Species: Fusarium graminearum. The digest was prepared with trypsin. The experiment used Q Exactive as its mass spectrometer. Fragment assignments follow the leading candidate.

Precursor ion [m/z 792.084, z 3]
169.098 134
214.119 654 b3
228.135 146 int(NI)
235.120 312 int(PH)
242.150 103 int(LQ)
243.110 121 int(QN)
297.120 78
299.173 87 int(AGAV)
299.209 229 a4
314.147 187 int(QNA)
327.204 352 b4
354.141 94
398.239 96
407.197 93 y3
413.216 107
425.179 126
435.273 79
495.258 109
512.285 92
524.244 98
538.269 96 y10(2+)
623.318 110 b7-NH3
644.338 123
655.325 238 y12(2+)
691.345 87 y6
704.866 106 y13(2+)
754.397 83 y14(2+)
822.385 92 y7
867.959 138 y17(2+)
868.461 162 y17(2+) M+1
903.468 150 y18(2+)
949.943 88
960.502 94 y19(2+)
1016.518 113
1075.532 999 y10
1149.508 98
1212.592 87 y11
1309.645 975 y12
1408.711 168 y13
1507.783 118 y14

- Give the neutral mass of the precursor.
  2373.230 Da, found by subtracting 1.00728 from the m/z and multiplying the difference by 3.

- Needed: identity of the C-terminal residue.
  Lysine (K)

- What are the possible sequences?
  AAALQNAGAVVVPHPGVMGNIMEK (firm, 99%)

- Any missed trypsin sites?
  The peptide contains none.

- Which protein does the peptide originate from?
  CoA-binding domain-containing protein (FUG_LOCUS562576, A0A2H3GPW6, Gibberella zeae), residues 296 to 319.

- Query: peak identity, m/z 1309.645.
  The peak at m/z 1309.645 is assigned to y12, which represents the last 12 residues (PHPGVMGNIMEK), charge 1+.

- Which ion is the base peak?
  Peak m/z 1075.532 -> y10: the last 10 residues (PGVMGNIMEK), charge 1+.